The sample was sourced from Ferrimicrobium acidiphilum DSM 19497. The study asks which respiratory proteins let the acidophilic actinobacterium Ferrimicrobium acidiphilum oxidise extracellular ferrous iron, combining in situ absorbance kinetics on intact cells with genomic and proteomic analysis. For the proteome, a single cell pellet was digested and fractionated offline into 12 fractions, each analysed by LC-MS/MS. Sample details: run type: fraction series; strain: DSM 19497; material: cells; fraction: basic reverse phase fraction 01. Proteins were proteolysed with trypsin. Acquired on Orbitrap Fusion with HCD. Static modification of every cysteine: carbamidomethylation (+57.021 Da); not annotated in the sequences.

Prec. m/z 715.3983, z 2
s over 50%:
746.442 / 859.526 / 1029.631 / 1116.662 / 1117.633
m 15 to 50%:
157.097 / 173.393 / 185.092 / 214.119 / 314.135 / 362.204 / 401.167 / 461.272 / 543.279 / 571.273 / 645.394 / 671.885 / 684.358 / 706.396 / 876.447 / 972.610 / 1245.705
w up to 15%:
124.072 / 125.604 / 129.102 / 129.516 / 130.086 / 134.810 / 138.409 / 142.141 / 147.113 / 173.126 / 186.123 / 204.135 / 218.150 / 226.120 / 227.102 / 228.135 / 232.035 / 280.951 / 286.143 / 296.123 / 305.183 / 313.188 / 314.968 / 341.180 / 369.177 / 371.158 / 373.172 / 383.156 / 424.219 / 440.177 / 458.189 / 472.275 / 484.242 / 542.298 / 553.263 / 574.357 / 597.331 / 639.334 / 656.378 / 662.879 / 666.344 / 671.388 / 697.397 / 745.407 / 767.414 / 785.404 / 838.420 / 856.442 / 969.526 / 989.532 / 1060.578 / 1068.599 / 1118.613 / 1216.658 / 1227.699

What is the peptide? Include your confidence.
SPQ(deam)SGLLTALVGSAK - secure, 99%

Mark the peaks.
129.102 [y1-H2O], 130.086 [y1-NH3], 147.113 [y1], 157.097 [a2], 185.092 [b2], 218.150 [y2], 227.102 [int. PQ(deam)], 286.143 [a3], 296.123 [b3-H2O], 305.183 [y3], 314.135 [b3], 362.204 [y4], 371.158 [int. PQ(deam)SG], 373.172 [a4], 383.156 [b4-H2O], 401.167 [b4], 440.177 [b5-H2O], 458.189 [b5], 461.272 [y5], 484.242 [int. PQ(deam)SGL], 543.279 [a6], 553.263 [b6-H2O], 571.273 [b6], 574.357 [y6], 645.394 [y7], 662.879 [y14-H2O²⁺], 666.344 [b7-H2O], 671.885 [y14²⁺], 684.358 [b7], 706.396 [precursor-H2O²⁺], 746.442 [y8], 785.404 [b8], 856.442 [b9], 859.526 [y9], 969.526 [b10], 972.610 [y10], 1029.631 [y11], 1068.599 [b11], 1116.662 [y12], 1227.699 [y13-H2O], 1245.705 [y13]

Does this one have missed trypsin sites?
No, none.

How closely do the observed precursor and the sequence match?
Taking 715.3985 as the calculated m/z, the error equals -0.3 ppm.